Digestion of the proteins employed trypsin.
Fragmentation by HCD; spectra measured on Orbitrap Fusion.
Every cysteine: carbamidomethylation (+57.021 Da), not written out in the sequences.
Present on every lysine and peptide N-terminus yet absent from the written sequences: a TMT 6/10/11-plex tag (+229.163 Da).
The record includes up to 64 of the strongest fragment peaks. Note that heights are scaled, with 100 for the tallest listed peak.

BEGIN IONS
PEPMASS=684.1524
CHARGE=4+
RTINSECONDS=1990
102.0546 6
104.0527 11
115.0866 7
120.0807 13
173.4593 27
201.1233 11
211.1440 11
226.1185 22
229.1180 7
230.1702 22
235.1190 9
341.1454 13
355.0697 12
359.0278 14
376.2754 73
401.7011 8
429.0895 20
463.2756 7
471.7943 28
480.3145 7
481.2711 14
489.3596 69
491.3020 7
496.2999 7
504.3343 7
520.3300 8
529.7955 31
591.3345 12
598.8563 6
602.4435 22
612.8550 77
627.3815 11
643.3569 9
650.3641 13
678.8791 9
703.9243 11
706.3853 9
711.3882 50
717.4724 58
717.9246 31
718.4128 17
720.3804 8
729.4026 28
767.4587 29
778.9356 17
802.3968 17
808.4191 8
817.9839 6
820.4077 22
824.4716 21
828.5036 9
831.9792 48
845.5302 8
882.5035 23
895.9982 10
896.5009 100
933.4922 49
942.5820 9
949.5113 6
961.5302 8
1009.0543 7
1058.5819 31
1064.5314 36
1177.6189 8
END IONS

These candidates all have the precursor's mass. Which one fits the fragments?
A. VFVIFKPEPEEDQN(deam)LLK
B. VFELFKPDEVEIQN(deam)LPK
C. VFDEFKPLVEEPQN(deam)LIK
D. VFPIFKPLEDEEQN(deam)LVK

C = VFDEFKPLVEEPQN(deam)LIK. Count of matched b and y ions: 6 for A, 7 for B, 15 for C and 1 for D.

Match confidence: 90%
Labelled peaks:
376.2754: y1
489.3596: y2
602.4435: y3
717.4724: y4
845.5302: y5
942.5820: y6
471.7943: y6^2+
591.3345: b3
720.3804: b4
612.8550: b6^2+
717.9246: b8^2+
767.4587: b9^2+
831.9792: b10^2+
896.5009: b11^2+
1009.0543: b13^2+
828.5036: y5-NH3
201.1233: internal-VE-CO
211.1440: internal-PL
226.1185: internal-PQ
229.1180: internal-VE
341.1454: internal-PQN(deam)
102.0546: immonium E
120.0807: immonium F
230.1702: intact tag